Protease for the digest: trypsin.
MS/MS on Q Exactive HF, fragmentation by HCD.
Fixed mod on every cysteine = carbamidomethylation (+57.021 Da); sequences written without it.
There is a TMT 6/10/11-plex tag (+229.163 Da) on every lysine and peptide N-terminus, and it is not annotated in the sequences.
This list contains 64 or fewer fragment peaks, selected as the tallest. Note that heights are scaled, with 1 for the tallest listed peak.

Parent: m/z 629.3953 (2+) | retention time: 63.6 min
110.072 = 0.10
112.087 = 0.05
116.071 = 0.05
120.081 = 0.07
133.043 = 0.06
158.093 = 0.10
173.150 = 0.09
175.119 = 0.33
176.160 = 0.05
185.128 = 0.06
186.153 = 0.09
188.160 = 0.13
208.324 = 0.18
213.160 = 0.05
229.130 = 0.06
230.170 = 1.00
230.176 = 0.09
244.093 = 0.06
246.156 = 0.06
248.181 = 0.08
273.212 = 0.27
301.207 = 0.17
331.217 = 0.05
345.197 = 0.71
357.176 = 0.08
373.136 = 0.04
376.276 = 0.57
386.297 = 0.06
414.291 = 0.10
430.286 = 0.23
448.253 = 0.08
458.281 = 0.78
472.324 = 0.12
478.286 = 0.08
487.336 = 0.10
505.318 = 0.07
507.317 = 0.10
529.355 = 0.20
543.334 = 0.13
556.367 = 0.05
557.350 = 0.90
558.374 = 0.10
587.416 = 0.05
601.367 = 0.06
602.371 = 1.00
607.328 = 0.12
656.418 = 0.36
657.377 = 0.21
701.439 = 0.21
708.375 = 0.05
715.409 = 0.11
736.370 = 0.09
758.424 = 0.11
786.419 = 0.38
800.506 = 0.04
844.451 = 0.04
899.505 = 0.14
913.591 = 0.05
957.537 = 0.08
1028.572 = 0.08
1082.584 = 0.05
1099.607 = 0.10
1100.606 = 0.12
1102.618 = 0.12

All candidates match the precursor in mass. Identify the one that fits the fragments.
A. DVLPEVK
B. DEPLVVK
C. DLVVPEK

C fits best.

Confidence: almost certain, 99%
Peak annotations: y3 602.371, intact tag 230.170, b3 557.350, b2 458.281, b1 345.197, y1 376.276, b4 656.418, a2 430.286, y4 701.439, a3 529.355, y2 505.318, int(LV) 213.160, y6 913.591, y5 800.506